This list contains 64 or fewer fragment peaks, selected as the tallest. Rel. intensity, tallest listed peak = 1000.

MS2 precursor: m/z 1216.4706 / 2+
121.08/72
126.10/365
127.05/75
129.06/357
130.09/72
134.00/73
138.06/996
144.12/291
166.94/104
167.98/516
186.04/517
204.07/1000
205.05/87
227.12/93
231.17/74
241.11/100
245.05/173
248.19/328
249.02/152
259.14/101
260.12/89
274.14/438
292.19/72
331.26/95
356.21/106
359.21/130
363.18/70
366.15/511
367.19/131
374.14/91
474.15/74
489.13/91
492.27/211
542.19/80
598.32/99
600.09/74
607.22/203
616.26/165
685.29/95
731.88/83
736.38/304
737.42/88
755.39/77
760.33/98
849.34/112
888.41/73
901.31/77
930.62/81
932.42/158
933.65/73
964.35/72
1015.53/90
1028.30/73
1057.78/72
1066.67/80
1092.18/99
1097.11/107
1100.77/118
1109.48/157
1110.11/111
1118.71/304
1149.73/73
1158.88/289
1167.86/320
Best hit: SDGVKES(+79.97)SESTNTT(+79.97)IEDEDTK
Confidence: 0.15
Next best: SDGVKESS(+79.97)ESTNTT(+79.97)IEDEDTK - 0.10; SDGVKESSES(+79.97)TNTT(+79.97)IEDEDTK - 0.10; SDGVKES(+79.97)SESTNT(+79.97)TIEDEDTK - 0.05
The peaks do not settle the modification site.
Precursor neutral mass: 2430.927 Da
Ions assigned (first sequence): 129.06 (y1-H2O), 248.19 (y2), 1167.86 (p-H3PO4++), 736.38 (y6), 492.27 (y4), 607.22 (y5), 616.26 (b6), 932.42 (y8-H3PO4), 359.21 (b4), 849.34 (y7), 598.32 (b6-H2O), 685.29 (b7-H3PO4), 331.26 (a4), 737.42 (y6 isotope), 1066.67 (y19-H3PO4++), 755.39 (a7), 901.31 (b9-H3PO4), 231.17 (y2-NH3), 474.15 (y4-H2O), 964.35 (y16-H2O++), 363.18 (y3)

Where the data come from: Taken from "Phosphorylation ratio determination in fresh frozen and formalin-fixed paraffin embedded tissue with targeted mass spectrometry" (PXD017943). The sample was taken from Homo sapiens. Sample details: material: fresh frozen brain tissue; clinical group: normal brain. MS/MS acquired on Orbitrap Fusion Lumos. Low-resolution MS/MS; allow 0.5 m/z on fragment masses.